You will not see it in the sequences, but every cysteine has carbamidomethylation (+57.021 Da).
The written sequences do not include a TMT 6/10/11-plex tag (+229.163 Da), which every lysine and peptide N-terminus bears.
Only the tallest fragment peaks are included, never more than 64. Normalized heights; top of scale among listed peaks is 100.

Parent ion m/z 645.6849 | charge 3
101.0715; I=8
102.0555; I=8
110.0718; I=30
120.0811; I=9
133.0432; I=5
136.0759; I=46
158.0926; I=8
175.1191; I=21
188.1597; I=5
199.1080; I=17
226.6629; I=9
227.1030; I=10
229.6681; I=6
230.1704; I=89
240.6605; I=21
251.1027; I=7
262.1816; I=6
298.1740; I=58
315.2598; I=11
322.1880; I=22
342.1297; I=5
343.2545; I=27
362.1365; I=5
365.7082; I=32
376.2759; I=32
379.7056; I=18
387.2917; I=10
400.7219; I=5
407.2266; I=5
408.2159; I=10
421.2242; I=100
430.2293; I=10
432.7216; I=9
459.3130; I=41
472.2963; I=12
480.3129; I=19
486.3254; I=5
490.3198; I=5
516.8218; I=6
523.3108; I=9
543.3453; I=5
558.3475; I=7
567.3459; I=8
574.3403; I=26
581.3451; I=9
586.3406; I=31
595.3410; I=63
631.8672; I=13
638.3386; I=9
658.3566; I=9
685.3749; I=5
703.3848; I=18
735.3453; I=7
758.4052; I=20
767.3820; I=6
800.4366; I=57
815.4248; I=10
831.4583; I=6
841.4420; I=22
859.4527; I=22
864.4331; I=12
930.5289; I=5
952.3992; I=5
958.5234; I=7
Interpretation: LHDYTVLPEDM[Oxidation]K
ID confidence: 99%
Mods: oxidation on M11
Formula: C81[13C]8H141N17[15N]2O26S
Calculated monoisotopic mass: 1934.0225 Da
Error: +5.4 ppm
Matched intensity: 74%
Bonds covered: 11 of 11
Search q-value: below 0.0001
Taxon: Mus musculus
Neutral mass: 1934.033 Da
Order not fixed by the main ion series: none
Peaks accounted for:
102.0555 imm. E
110.0718 imm. H
136.0759 imm. Y
199.1080 int PE-CO
227.1030 int PE
230.1704 intact tag
240.6605 b2++
298.1740 b3++
315.2598 a1
342.1297 int PED
343.2545 b1
376.2759 y1
379.7056 b4++
400.7219 y5-CH4SO++
421.2242 b5-H2O++
430.2293 b5++
432.7216 y5++
459.3130 y2-CH4SO
480.3129 b2
523.3108 y2
567.3459 a3
574.3403 y3-CH4SO
595.3410 b3
638.3386 y3
703.3848 y4-CH4SO
758.4052 b4
767.3820 y4
800.4366 y5-CH4SO
831.4583 a5
841.4420 b5-H2O
859.4527 b5
864.4331 y5
930.5289 a6
958.5234 b6

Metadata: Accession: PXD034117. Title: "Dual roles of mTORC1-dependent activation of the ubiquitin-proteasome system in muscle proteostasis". Derived from Mus musculus. Experimental condition: material: skeletal muscle. The digesting enzyme was trypsin. Note that the instrument was Q Exactive HF.